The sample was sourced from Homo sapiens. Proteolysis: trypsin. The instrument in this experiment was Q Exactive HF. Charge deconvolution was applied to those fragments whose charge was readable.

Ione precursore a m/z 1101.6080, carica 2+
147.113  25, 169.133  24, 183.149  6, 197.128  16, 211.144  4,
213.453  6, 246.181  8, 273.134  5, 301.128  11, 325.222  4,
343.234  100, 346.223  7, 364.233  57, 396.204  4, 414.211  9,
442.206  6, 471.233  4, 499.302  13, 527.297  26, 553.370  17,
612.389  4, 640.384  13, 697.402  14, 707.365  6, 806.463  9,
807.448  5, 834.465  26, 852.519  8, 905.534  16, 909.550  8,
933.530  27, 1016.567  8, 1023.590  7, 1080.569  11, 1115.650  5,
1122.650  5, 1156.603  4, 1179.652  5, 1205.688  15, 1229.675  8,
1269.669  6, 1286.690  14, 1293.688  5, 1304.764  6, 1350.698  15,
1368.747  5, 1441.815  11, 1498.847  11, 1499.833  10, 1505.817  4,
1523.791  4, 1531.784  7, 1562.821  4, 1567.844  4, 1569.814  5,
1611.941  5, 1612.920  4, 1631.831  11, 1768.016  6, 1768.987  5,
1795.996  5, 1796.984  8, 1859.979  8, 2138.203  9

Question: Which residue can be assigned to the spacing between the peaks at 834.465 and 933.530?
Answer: Subtraction gives 99.065, which matches the residue mass of valine (V) (99.068).

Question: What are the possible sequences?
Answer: LLHYLGHVM[+15.9949]VNGPTTPIPVK - 0.99

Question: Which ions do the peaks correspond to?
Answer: 147.113 = y1+, 169.133 = internal PV-CO, 183.149 = internal PI-CO, 197.128 = internal PV, 211.144 = internal PI, 246.181 = y2+, 273.134 = internal HY-CO, 301.128 = internal HY, 325.222 = y3-H2O+, 343.234 = y3+, 346.223 = b3-H2O+, 364.233 = b3+, 414.211 = internal LHY, 471.233 = internal HYLG, 499.302 = a4+, 527.297 = b4+, 553.370 = y5+, 612.389 = a5+, 640.384 = b5+, 697.402 = b6+, 806.463 = a7+, 834.465 = b7+, 852.519 = y8+, 905.534 = a8+, 909.550 = y9+, 933.530 = b8+, 1016.567 = b9-CH4SO+, 1023.590 = y10+, 1080.569 = b9+, 1122.650 = y11+, 1205.688 = y12-CH4SO+, 1229.675 = b11-CH4SO+, 1293.688 = b11+, 1304.764 = y13-CH4SO+, 1350.698 = b12+, 1368.747 = y13+, 1441.815 = y14-CH4SO+, 1505.817 = y14+, 1531.784 = b14-NH3+, 1562.821 = y15+, 1631.831 = b15-H2O+, 1795.996 = b17-CH4SO+, 1796.984 = b17-CH4SO+ 13C, 1859.979 = b17+